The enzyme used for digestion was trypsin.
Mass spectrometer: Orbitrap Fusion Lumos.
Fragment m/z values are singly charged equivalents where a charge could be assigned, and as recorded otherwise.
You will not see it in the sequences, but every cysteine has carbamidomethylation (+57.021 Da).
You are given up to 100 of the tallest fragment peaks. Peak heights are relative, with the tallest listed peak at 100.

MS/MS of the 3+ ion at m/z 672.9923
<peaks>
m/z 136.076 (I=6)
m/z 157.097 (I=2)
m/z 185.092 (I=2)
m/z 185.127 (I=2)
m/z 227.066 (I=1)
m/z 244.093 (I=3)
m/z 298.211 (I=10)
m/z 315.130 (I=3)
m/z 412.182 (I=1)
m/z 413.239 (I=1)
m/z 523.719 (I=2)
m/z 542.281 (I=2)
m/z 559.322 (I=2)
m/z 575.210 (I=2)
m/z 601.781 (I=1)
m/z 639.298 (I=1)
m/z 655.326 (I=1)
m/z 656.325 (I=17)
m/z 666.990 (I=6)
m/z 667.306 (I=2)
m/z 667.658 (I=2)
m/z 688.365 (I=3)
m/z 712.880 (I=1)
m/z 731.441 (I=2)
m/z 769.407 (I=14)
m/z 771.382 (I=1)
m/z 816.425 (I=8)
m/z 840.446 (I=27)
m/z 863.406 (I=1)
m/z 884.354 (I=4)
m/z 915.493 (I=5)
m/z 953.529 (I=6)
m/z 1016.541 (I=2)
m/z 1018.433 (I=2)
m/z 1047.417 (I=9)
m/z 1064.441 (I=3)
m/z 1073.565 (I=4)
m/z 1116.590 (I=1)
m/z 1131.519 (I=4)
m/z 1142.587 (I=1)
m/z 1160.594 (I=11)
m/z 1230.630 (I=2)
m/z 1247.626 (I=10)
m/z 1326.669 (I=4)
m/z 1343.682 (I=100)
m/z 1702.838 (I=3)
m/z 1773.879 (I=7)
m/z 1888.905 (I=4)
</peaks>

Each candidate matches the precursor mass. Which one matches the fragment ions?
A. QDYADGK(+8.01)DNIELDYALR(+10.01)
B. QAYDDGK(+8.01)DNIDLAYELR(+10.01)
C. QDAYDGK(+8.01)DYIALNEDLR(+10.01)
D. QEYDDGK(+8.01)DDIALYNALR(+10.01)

Option C: QDAYDGK(+8.01)DYIALNEDLR(+10.01).

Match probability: 99%
Ion assignments: {"Imm-Y": 136.076, "y1": 185.127, "b2-NH3": 227.066, "b2": 244.093, "y2": 298.211, "b3": 315.130, "y3": 413.239, "b9-H2O++": 523.719, "y4": 542.281, "b5-H2O": 575.210, "y5-NH3": 639.298, "y5": 656.325, "p-H2O+++": 666.990, "y12++": 712.880, "y6": 769.407, "y7": 840.446, "b8-NH3": 884.354, "y8": 953.529, "b9-NH3": 1047.417, "b9": 1064.441, "y9": 1116.590, "y14": 1702.838, "y15": 1773.879, "y16": 1888.905}